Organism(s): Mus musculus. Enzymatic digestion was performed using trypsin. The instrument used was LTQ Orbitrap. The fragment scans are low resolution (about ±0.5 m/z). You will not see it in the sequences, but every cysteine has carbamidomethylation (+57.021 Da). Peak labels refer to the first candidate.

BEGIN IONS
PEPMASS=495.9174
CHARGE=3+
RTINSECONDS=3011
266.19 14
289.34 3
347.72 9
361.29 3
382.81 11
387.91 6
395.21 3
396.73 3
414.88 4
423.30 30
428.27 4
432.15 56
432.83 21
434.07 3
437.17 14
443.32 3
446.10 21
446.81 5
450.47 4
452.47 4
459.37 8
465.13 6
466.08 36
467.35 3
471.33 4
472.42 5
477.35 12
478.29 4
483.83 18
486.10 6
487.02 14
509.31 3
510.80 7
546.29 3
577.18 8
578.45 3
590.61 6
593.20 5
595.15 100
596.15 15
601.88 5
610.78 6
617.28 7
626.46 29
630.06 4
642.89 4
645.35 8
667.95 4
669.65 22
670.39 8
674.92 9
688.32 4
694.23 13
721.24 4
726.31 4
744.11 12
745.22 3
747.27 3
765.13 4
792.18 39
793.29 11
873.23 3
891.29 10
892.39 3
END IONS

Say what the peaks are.
mz,ion
266.19,y2
395.21,y3
466.08,y4
595.15,y5
694.23,y6
347.72,y6²⁺
590.61,y10²⁺
626.46,y11²⁺
669.65,y12²⁺
721.24,b6
792.18,b7
891.29,b8
446.10,b8²⁺
577.18,y5-H2O
873.23,b8-H2O
437.17,b8-H2O²⁺
596.15,y5+i
793.29,b7+i
892.39,b8+i

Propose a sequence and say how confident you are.
FSAHYDAVEAELK(+6) [near certain]

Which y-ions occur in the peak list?
y2, y3, y4, y5, y6, y10, y11 and y12.

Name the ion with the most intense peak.
The peak at m/z 595.15 is assigned to y5, which represents the last 5 residues (EAELK), charge 1+.

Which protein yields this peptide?
Protein FAM50A (Fam50a, Q9WV03), residues 49 to 61 (not unique: other genes encoding it, 1).

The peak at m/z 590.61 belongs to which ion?
The signal at m/z 590.61 corresponds to y10²⁺, namely the last 10 residues (HYDAVEAELK), charge 2+.